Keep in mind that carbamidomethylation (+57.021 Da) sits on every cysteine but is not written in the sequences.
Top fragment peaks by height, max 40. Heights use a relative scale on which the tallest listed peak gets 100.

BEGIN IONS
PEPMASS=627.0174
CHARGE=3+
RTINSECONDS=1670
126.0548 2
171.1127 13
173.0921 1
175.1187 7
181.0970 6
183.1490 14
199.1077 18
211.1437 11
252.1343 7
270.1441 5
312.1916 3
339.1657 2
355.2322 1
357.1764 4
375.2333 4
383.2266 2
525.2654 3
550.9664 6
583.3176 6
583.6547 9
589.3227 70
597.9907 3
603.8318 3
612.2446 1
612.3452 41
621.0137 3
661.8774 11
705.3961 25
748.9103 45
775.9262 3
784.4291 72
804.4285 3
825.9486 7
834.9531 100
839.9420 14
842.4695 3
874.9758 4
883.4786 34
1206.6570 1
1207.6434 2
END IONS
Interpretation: IPTASSVPQRPLQESLR
Conf.: 0.99
Close rivals: none close
Error: -1.0 ppm
Share of listed intensity explained: 90%
Cleavages seen: 10 of 16
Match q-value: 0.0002
Organism: Toxoplasma gondii
Precursor neutral mass: 1878.030 Da
Residues the ladder does not order: P8-R10, P11-E14, S15-L16
What each peak is:
834.9531 → y15^2
784.4291 → y14^2
589.3227 → y16^3
748.9103 → y13^2
612.3452 → y10^2
883.4786 → y16^2
705.3961 → y12^2
199.1077 → PT internal
183.1490 → a2
171.1127 → PT-28 internal
211.1437 → b2
661.8774 → y11^2
252.1343 → PTA-18 internal
825.9486 → y15-18^2
175.1187 → y1
181.0970 → PT-18 internal
270.1441 → PTA internal
375.2333 → y3
357.1764 → PTAS internal
603.8318 → y10-17^2
312.1916 → b3
842.4695 → y7
621.0137 → precursor-18^3
383.2266 → b4
1206.6570 → y10-17
173.0921 → TA internal
355.2322 → a4

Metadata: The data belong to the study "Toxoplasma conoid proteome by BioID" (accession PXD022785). In terms of species, the sample is from Toxoplasma gondii RH. Experimental condition: strain: RH Δku80 TATi; material: tachyzoites; treatment: biotin; dose: 150 µM; time: 24 h; medium: ED1 medium in human foreskin fibroblasts; extract: streptavidin pulldown. The peptides result from digestion with trypsin. Spectra were acquired on Q Exactive.